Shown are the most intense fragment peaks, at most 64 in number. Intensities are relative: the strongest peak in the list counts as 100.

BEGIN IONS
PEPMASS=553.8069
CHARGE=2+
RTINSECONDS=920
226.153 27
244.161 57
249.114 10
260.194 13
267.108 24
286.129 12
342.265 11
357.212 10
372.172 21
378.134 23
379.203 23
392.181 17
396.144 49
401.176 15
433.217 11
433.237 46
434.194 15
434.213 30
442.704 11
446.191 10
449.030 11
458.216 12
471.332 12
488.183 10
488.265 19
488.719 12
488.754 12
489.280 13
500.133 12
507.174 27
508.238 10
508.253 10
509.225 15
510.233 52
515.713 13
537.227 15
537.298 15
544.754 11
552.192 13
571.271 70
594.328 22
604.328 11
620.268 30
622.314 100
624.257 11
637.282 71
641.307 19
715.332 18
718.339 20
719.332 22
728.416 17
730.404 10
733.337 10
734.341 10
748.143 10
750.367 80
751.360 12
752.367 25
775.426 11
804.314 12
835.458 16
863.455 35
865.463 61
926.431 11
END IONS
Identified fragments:
mz,ion
244.16,y2 +PK
728.42,y6
865.46,y7 +H
433.24,y7^2
379.20,b3 +LQH
508.25,b4 +E
637.28,b5 +E
750.37,b6 +L
863.46,b7 +L
226.15,y2-H2O
488.27,y8-H2O^2
488.75,y8-NH3^2
620.27,b5-NH3
733.34,b6-NH3
835.46,a7
372.17,internal-EEL
378.13,internal-HEE-H2O
396.14,internal-HEE
509.23,internal-HEEL
Candidate: LQHEELLPK
Estimated confidence: confident
Calculated monoisotopic mass: 1105.6132 Da | Share of listed intensity explained: 43% | Backbone bonds with an ion: 6 of 8 | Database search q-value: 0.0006 | Neutral mass: 1105.599 Da

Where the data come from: Sample details: organism: Macaca fascicularis; material: sperm. Peptides were generated by digestion with trypsin. Measurements were performed with timsTOF Pro as the instrument.